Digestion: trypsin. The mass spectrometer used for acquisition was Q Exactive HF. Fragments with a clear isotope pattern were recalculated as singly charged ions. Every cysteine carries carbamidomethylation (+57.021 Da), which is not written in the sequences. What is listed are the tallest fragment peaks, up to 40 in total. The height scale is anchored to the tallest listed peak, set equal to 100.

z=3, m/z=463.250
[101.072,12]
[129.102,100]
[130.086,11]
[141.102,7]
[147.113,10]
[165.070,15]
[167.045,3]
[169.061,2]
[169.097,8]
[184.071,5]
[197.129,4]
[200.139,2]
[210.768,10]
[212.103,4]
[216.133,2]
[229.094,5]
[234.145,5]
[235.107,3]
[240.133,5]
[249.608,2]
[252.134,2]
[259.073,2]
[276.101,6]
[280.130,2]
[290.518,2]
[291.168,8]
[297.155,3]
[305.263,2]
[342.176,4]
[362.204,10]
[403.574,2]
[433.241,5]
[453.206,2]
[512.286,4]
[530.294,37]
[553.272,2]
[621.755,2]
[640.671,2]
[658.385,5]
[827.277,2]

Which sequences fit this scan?
M(+15.99)QLNNLKPAAGSK (prob. 0.99)

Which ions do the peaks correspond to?
101.072 is imm(Q) | 129.102 is y1-H2O | 130.086 is y1-NH3 | 147.113 is y1 | 212.103 is b2-CH4SO | 216.133 is y2-H2O | 234.145 is y2 | 240.133 is int(PAA) | 259.073 is b2-NH3 | 276.101 is b2 | 291.168 is y3 | 297.155 is int(PAAG) | 342.176 is int(LNN) | 362.204 is y4 | 433.241 is y5 | 512.286 is y6-H2O | 530.294 is y6 | 553.272 is b5-CH4SO | 658.385 is y7

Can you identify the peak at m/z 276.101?
m/z 276.101, ion b2, the first 2 residues (MQ), charge 1+.

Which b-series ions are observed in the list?
b2.

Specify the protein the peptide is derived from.
Large ribosomal subunit protein uL15 (rplO, Q0K638), residues 1 to 13.

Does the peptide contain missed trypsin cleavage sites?
Count: 0.